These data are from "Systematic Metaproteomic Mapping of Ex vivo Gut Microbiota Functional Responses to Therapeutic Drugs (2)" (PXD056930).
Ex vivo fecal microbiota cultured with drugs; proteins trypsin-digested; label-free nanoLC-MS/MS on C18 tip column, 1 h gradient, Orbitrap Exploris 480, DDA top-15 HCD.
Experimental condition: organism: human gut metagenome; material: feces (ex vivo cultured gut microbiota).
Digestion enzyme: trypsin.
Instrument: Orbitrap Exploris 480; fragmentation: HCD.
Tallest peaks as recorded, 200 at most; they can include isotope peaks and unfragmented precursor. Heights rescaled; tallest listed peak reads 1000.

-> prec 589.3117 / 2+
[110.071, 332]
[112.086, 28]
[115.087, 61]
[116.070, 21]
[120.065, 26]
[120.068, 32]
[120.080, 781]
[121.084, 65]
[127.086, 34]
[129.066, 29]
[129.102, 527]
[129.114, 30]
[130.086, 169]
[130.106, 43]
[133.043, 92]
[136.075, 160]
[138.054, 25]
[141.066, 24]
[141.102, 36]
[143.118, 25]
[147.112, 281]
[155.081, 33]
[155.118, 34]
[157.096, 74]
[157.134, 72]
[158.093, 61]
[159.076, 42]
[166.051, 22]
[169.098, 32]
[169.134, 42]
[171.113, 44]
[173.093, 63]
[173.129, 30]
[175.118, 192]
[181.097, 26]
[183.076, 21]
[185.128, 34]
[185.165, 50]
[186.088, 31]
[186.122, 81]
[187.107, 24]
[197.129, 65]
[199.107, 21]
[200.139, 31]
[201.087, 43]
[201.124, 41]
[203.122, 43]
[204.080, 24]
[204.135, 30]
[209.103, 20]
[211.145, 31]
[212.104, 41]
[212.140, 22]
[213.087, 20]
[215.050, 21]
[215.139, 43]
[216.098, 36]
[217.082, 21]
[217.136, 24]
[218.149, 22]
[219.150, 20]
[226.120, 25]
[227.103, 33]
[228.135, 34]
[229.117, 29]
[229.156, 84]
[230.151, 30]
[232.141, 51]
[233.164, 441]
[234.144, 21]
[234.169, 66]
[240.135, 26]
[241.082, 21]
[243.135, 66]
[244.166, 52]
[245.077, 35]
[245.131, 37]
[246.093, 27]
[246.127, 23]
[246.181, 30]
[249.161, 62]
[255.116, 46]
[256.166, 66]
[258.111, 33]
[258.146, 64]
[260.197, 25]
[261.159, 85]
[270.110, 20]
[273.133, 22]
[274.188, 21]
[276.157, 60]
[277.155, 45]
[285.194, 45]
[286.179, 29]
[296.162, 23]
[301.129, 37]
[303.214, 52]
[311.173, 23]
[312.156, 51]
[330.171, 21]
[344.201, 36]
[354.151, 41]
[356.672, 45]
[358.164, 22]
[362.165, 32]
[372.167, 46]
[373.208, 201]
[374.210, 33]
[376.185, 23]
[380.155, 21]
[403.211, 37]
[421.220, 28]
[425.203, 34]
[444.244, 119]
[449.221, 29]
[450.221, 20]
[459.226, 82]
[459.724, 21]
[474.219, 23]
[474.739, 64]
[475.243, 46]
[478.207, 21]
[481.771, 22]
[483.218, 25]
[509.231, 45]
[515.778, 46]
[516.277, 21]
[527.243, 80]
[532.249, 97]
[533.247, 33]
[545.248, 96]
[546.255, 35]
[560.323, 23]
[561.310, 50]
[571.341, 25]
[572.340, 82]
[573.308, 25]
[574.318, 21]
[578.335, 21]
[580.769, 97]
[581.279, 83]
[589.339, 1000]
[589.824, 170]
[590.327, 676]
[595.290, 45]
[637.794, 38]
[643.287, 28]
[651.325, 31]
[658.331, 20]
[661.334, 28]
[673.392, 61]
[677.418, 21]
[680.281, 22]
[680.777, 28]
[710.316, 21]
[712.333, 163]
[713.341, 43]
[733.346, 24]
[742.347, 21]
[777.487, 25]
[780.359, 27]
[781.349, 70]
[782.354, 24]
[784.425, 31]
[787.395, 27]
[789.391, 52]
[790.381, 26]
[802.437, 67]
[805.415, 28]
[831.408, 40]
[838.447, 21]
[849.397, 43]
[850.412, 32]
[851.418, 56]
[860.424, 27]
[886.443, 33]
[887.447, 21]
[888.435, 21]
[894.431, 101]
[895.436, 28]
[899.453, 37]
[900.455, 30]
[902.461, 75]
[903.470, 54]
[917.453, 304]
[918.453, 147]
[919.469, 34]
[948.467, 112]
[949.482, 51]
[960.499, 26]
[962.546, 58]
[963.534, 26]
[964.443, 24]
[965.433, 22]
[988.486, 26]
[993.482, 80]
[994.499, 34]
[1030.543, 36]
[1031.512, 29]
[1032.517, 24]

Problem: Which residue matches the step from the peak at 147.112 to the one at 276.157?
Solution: Gap of 129.045 observed, consistent with residue mass 129.043 for glutamate (E).

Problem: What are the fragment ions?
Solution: y1 = 147.11, y2 = 276.16, y3 = 373.21, y4 = 444.24, y5 = 572.34, y6 = 673.39, y7 = 802.44, y8 = 917.45, y8^2 = 459.23, y9 = 1030.54, y9^2 = 515.78, b2 = 261.16, b3 = 376.19, b7 = 805.42, b7^2 = 403.21, b8 = 902.46, b9 = 1031.51, y1-18 = 129.10, y1-17 = 130.09, y2-18 = 258.15, y7-18 = 784.43, y8-18 = 899.45, b7-18 = 787.40, a2 = 233.16, internal LDE = 358.16, internal DETK = 474.22, imm. F = 120.08, imm. F 13C = 121.08, y1-18 13C = 130.11, a2 13C = 234.17, y3 13C = 374.21, y8^2 13C = 459.72, y9^2 13C = 516.28, y8-18 13C = 900.46, b8 13C = 903.47, y8 13C = 918.45, b9 13C = 1032.52

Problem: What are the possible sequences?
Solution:
1) FLDETKAPEK (confident, 99%)

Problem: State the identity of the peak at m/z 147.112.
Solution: m/z 147.112 is y1: the last residue (K), charge 1+.

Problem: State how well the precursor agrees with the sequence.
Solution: The calculated m/z comes out at 589.3086, for an error of +5.3 ppm.

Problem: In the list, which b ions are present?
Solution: b2, b3, b7, b8 and b9.